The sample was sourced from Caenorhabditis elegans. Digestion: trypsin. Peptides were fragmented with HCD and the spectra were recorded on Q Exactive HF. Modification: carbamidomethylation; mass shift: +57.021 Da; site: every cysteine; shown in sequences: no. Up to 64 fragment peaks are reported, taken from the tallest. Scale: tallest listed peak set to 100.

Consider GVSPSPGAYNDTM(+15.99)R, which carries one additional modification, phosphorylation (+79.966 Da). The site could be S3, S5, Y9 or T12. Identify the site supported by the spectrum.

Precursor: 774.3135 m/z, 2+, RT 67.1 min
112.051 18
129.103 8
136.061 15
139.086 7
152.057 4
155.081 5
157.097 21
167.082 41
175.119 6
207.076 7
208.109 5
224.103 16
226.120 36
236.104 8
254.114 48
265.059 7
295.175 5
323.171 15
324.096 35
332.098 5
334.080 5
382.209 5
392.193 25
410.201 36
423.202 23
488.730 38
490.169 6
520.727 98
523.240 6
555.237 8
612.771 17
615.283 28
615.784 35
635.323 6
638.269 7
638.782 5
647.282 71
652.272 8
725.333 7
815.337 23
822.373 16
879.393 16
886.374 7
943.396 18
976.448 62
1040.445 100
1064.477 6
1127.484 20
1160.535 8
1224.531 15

With the modification on S3 there is a fit to b3 at 324.096, y11(2+) at 612.771 and y10 at 1127.484; with it on S5 there is not. Placement on S3 fits b3 at 324.096, y9(2+) at 520.727 and y9 at 1040.445; placement on Y9 does not. The ion evidence from b3 at 324.096, y9(2+) at 520.727 and y9 at 1040.445 matches a modified S3 and not a modification on T12. The modification is placed on S3, which gives GVS(+79.97)PSPGAYNDTM(+15.99)R.

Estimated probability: 0.99
Explained peaks: a2 at 129.103, b2-H2O at 139.086, internal PG at 155.081, b2 at 157.097, y1 at 175.119, b3-H3PO4 at 226.120, internal S(+79.97)P at 265.059, b4-H3PO4 at 323.171, b3 at 324.096, b5-H3PO4 at 410.201, y3 at 423.202, y9-CH4SO(2+) at 488.730, b5-H2O at 490.169, y9(2+) at 520.727, y10-H2O(2+) at 555.237, y11(2+) at 612.771, y12-H3PO4(2+) at 647.282, y5 at 652.272, precursor-H3PO4(2+) at 725.333, y6 at 815.337, y7-CH4SO at 822.373, y8-CH4SO at 879.393, y7 at 886.374, y8 at 943.396, y9-CH4SO at 976.448, y9 at 1040.445, y10 at 1127.484, y11-CH4SO at 1160.535, y11 at 1224.531